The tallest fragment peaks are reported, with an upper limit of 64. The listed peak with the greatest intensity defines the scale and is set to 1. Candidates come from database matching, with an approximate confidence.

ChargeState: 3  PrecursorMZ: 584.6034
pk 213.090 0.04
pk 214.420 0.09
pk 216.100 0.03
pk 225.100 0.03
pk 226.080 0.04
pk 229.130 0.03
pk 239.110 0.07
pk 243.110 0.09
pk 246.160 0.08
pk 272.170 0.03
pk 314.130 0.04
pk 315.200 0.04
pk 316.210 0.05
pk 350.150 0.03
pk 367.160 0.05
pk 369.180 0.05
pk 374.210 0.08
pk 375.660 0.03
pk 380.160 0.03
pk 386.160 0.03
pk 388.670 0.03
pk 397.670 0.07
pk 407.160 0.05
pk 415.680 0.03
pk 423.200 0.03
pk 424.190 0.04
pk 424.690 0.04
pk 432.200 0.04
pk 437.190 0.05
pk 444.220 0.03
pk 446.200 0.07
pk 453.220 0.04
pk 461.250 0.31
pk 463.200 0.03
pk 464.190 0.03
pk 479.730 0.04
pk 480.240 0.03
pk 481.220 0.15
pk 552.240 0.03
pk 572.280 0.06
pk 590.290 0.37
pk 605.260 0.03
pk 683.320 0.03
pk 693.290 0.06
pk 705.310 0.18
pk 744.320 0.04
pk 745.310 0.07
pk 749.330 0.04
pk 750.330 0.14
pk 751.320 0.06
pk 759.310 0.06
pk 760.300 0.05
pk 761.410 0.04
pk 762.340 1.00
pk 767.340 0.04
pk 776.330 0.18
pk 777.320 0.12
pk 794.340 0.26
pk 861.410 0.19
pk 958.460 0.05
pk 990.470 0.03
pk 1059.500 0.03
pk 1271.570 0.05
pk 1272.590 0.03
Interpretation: NQTHPDTPVGDESQAR (confidence 99%)
Mods: none
Formula: C70H110N24O29
Theoretical neutral mass: 1750.7871 Da
Explained intensity: 73%
Backbone bonds with an ion: 11 of 15
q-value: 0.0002
Peptide ends: one end was not made by the enzyme
Order not shown by the fragments: N1-Q2, T3-H4, P5-D6, A15-R16
Explained peaks: 225.10 [b2-H2O+], 226.08 [b2-NH3+], 229.13 [y2-NH3+], 243.11 [b2+], 246.16 [y2+], 374.21 [y3+], 388.67 [b7-H2O++], 397.67 [b7++], 437.19 [b8-H2O++], 444.22 [y4-NH3+], 446.20 [b8++], 453.22 [a4+], 461.25 [y4+], 463.20 [b4-H2O+], 464.19 [b4-NH3+], 479.73 [y9++], 481.22 [b4+], 572.28 [y5-H2O+], 590.29 [y5+], 693.29 [b6+], 705.31 [y6+], 744.32 [y7-H2O+], 745.31 [y7-NH3+], 762.34 [y7+], 776.33 [b7-H2O+], 777.32 [b7-NH3+], 794.34 [b7+], 861.41 [y8+], 958.46 [y9+], 990.47 [b9+], 1059.50 [y10+], 1271.57 [y12+]

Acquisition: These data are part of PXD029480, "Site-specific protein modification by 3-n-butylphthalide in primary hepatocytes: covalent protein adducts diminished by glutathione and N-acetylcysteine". Source species: Rattus norvegicus. The peptides result from digestion with trypsin. The instrument was Q Exactive HF-X.